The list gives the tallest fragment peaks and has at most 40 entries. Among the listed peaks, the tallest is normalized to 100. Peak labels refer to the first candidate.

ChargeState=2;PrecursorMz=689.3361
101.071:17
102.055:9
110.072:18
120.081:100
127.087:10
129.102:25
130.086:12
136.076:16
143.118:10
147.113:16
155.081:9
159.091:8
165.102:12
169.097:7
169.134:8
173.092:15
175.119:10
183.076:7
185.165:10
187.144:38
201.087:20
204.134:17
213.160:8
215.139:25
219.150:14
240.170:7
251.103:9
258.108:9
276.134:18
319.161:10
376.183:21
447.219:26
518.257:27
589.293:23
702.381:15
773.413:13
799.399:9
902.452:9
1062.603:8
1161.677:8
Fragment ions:
imm Q	101.071
a1	102.055
imm F	120.081
y1-18	129.102
y1-17	130.086
y1	147.113
a2	173.092
b2-18	183.076
b2	201.087
internal QE	258.108
internal FQ	276.134
y2	319.161
y3	376.183
y4	447.219
y5	518.257
y6	589.293
y7	702.381
y8	773.413
y9	902.452
Suggested sequence: EAFQEALAAAGD(+57.02)K
Posterior probability: 75%
Close rivals: something else - 25%
Measured neutral mass: 1376.658 Da

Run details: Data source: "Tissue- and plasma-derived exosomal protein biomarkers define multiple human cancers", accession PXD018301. Species listed for the study: Homo sapiens and Mus musculus. Enzyme: trypsin. The peptide ions were fragmented by HCD.